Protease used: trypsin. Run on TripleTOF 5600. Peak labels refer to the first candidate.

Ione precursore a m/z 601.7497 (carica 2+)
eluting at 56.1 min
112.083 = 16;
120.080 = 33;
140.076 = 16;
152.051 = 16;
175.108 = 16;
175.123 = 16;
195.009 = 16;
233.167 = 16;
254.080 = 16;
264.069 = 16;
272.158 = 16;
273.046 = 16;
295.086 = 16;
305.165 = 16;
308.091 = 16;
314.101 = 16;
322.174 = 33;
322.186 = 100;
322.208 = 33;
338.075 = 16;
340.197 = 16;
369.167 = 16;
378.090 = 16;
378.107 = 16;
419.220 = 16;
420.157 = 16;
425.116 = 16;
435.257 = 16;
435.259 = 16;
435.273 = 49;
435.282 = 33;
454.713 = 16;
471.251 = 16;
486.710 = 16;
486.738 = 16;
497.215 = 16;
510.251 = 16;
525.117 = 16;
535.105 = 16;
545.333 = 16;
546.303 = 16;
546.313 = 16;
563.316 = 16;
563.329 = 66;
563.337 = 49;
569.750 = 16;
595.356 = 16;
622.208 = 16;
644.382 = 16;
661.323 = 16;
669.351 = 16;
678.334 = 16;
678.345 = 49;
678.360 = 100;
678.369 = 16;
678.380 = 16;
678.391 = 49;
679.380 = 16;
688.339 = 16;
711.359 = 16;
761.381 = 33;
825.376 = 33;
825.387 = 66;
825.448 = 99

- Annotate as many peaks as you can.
  322.186	y2 +FR
435.273	y3 +L
563.329	y4 +Q
678.360	y5 +D
825.387	y6 +M(ox)
486.710	y7^2 +M(ox)
378.090	b3 +DDM(ox)
305.165	y2-NH3
546.303	y4-NH3
661.323	y5-NH3
454.713	y7-CH4SO^2
120.080	imm. F

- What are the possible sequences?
  #1 DDM(ox)M(ox)DQLFR (0.99)

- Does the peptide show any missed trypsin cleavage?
  Zero missed sites.